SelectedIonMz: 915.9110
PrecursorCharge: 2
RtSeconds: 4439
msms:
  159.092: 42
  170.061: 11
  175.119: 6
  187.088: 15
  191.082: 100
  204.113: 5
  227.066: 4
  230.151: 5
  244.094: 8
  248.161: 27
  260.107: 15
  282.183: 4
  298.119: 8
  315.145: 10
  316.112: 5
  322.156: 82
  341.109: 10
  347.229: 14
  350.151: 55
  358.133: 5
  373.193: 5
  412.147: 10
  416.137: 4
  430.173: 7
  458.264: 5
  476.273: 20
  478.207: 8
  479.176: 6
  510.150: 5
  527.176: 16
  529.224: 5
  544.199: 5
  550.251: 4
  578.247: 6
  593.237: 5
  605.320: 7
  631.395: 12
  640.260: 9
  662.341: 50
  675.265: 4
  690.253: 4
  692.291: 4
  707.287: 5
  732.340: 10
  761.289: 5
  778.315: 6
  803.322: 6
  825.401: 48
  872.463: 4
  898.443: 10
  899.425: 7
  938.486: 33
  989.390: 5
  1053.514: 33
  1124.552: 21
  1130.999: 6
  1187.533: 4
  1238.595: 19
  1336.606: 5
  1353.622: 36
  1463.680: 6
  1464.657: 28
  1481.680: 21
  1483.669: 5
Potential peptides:
  YWQDNADLYGEEVTK [firm]
Molecular formula: C82H115N19O29 | Calculated mass: 1829.8108 Da | Mass error: -1.8 ppm | Share of listed intensity explained: 67% | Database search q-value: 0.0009 | Order not shown by the fragments: Y1-W2, T14-K15
Assignments: 159.09 is immonium W | 230.15 is y2-H2O | 244.09 is internal QD | 248.16 is y2 | 315.15 is internal WQ | 316.11 is internal GEE | 322.16 is a2 | 347.23 is y3 | 350.15 is b2 | 430.17 is internal WQD | 458.26 is y4-H2O | 476.27 is y4 | 478.21 is b3 | 479.18 is internal YGEE | 593.24 is b4 | 605.32 is y5 | 662.34 is y6 | 690.25 is b5-NH3 | 707.29 is b5 | 732.34 is y13-H2O²⁺ | 761.29 is b6-NH3 | 778.32 is b6 | 825.40 is y7 | 938.49 is y8 | 1053.51 is y9 | 1124.55 is y10 | 1238.60 is y11 | 1336.61 is y12-NH3 | 1353.62 is y12 | 1463.68 is y13-H2O | 1464.66 is y13-NH3 | 1481.68 is y13

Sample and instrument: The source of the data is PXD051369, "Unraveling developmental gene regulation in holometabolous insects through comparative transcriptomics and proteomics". The sample was sourced from Bombyx mori. Recorded for this sample: material: whole animal; time: pupa, day 3 post-pupation; stage: pupa. The enzyme used for digestion was trypsin. Instrument and fragmentation method: Orbitrap Exploris 480, HCD.